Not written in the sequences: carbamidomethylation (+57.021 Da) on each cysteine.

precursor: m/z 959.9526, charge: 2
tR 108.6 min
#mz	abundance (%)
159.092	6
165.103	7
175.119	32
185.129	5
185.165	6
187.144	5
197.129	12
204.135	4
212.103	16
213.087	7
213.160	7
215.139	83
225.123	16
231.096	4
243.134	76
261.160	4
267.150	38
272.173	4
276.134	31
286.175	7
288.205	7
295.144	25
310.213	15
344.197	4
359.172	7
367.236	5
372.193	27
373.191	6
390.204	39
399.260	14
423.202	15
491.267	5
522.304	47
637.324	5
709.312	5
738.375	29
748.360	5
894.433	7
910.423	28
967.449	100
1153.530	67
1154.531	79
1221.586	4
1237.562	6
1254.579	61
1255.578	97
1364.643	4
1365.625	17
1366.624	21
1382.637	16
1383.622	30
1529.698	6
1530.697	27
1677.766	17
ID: EIFFQTWGGDTDSFLR - 99%
Mods: none
Theoretical neutral mass: 1917.8897 Da
Error: +0.5 ppm
Precursor neutral mass: 1917.891 Da
Identified fragments: 159.092 is immonium W | 175.119 is y1 | 215.139 is a2 | 225.123 is b2-H2O | 243.134 is b2 | 261.160 is internal IF | 267.150 is internal FF-CO | 276.134 is internal FQ | 288.205 is y2 | 295.144 is internal FF | 372.193 is b3-H2O | 390.204 is b3 | 423.202 is internal FFQ | 522.304 is y4 | 637.324 is y5 | 738.375 is y6 | 748.360 is b6-H2O | 910.423 is y8 | 967.449 is y9 | 1153.530 is y10 | 1154.531 is y10 isotope | 1237.562 is y11-NH3 | 1254.579 is y11 | 1364.643 is y12-H2O | 1365.625 is y12-NH3 | 1366.624 is y12-NH3 isotope | 1382.637 is y12 | 1529.698 is y13

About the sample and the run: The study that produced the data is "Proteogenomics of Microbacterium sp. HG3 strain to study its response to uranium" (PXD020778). Organism of origin: Microbacterium sp. Conditions of this sample: strain: HG3. Cleaved with trypsin. Instrument used: Q Exactive HF.